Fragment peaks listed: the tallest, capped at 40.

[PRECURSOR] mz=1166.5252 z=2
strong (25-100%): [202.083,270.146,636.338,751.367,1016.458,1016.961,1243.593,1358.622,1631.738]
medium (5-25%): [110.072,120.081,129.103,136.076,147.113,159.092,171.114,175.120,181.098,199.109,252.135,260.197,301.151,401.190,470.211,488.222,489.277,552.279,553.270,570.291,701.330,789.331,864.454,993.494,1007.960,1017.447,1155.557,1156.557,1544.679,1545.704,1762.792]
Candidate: SNVPTAMSWDSYEIDFNDIK, probable, 90%
PTMs: none | Monoisotopic mass: 2331.0365 Da | Precursor mass error: -0.3 ppm | Intensity explained: 87% | Cleavages seen: 14 of 19 | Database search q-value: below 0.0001 | Protein: Probable minor pilin MMP0600 (MMP0600, Q6LZM4) | Organism: Methanococcus maripaludis | Neutral mass: 2331.036 Da | Order not shown by the fragments: S1-N2, P4-A6, F16-D18
Ions assigned:
120.081 Imm-F
129.103 y1-H2O
136.076 Imm-Y
147.113 y1
159.092 Imm-W
171.114 internal-PT-CO
181.098 internal-PT-H2O
199.109 internal-PT
202.083 b2
252.135 internal-PTA-H2O
260.197 y2
270.146 internal-PTA
301.151 b3
401.190 internal-PTAM
488.222 internal-PTAMS
552.279 b6-H2O
553.270 b6-NH3
570.291 b6
636.338 y5
701.330 b7
751.367 y6
864.454 y7
993.494 y8
1007.960 y17-NH3²⁺
1016.458 y17²⁺
1016.961 y17²⁺ 13C
1156.557 y9
1243.593 y10
1358.622 y11
1544.679 y12
1631.738 y13
1762.792 y14

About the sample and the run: Species in the dataset: Nitratidesulfovibrio vulgaris str. Hildenborough and Methanococcus maripaludis S2. The sample: material: whole cells; medium: CCMA medium, anaerobic, 37 °C; time: stationary phase. Proteins were digested with trypsin. Instrument: Orbitrap Exploris 480; fragmentation: HCD.